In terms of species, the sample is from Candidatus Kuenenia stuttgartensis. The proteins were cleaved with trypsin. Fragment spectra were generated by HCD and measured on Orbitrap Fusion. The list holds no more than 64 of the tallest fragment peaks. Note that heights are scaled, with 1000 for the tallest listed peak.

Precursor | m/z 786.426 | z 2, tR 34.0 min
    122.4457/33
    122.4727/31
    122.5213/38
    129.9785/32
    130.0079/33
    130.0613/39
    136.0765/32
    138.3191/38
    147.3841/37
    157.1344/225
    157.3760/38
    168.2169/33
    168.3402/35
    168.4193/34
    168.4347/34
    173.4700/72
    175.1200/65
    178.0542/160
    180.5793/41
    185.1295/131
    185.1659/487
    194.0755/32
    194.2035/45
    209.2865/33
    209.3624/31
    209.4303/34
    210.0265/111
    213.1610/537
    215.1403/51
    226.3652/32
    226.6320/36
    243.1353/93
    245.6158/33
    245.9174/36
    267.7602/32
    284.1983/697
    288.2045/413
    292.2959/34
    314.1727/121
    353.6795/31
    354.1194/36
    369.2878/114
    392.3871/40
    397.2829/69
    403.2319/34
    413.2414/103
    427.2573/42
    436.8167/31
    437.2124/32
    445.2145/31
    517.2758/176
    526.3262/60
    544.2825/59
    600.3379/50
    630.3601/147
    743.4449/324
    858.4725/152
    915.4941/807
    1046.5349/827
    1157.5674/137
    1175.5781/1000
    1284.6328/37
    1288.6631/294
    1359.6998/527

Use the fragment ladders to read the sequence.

The precursor m/z of 786.426 at charge 2+ translates to a neutral mass of 1570.837 Da.

y ions, from the C-terminus, starting at water plus a proton (19.018):
y1 175.1200: +156.1022 = R
y2 288.2045: +113.0845 = L/I
y3 403.2319: +115.0274 = D
y4 517.2758: +114.0439 = N
y5 630.3601: +113.0843 = L/I
y6 743.4449: +113.0848 = L/I
y7 858.4725: +115.0276 = D
y8 915.4941: +57.0216 = G
y9 1046.5349: +131.0408 = M
y10 1175.5781: +129.0432 = E
y11 1288.6631: +113.0850 = L/I
y12 1359.6998: +71.0367 = A
Delta mass, final y ion to intact peptide (MH+): 212.14 = possibly L/I + V (order not shown)

Here is the b series, read from the N-terminus and starting from a proton (1.007):
b2 213.1610: +212.1537 = possibly L/I + V (order not shown)
b3 284.1983: +71.0373 = A
b4 397.2829: +113.0846 = L/I
b5 526.3262: +129.0433 = E

Reading, N- to C-terminus: <212.1537>ALEMGDLLNDLR (unresolved stretches are given as masses). I and L are not distinguished.

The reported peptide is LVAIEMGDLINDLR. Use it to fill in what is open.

LV accounts for the 212.1537 gap (calc. 212.152).
Peptide mass: 1570.839 Da (calculated).

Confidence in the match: 99%
Ion assignments: {"internal AI-CO": 157.1344, "y1": 175.1200, "internal AI": 185.1295, "a2": 185.1659, "b2": 213.1610, "internal IE-CO": 215.1403, "internal IE": 243.1353, "b3": 284.1983, "y2": 288.2045, "internal AIE": 314.1727, "a4": 369.2878, "b4": 397.2829, "y3": 403.2319, "internal VAIE": 413.2414, "internal AIEM": 445.2145, "y4": 517.2758, "b5": 526.3262, "y5": 630.3601, "y6": 743.4449, "y7": 858.4725, "y8": 915.4941, "y9": 1046.5349, "y10-H2O": 1157.5674, "y10": 1175.5781, "y11": 1288.6631, "y12": 1359.6998}